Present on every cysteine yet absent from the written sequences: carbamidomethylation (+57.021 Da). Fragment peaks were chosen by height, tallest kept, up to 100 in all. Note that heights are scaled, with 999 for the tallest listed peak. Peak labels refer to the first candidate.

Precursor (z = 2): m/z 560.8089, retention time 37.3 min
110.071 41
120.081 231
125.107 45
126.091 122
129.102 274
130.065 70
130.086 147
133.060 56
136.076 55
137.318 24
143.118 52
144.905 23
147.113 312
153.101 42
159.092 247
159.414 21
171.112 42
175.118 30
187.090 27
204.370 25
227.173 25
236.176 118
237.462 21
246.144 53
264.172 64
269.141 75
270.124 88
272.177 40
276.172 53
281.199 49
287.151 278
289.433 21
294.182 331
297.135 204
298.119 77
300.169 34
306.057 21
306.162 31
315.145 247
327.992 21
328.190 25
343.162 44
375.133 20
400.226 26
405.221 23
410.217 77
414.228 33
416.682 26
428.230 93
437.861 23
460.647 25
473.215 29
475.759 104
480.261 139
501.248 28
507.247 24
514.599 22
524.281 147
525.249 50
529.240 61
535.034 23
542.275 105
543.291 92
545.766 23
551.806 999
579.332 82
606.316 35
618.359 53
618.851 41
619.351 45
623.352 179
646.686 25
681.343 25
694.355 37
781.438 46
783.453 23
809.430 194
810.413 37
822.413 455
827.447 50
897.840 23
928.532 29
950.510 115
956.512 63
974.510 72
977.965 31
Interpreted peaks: y1 at 147.113; y2 at 294.182; y3 at 480.261; y4 at 579.332; y5 at 694.355; y7 at 822.413; y8 at 950.510; y8^2 at 475.759; b1 at 171.112; b7 at 827.447; b7^2 at 414.228; b8 at 974.510; y1-18 at 129.102; y1-17 at 130.086; y2-18 at 276.172; b2-18 at 281.199; b5-18 at 524.281; b6-18 at 623.352; b7-18 at 809.430; b7-17 at 810.413; b7-18^2 at 405.221; a1 at 143.118; precursor-18^2 at 551.806; internal-GADV at 343.162; imm F at 120.081; imm W at 159.092
First choice: [+42.0106]-KKGADVWFK
Reliability: 99%
PTMs: acetylation on the N-terminus
Formula: C54H81N13O13
Precursor error: -4.0 ppm
Bond coverage: 7 of 8
Species: Homo sapiens

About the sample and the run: Sample: Homo sapiens. Peptides were produced with trypsin as the protease. The spectra were recorded with HCD fragmentation.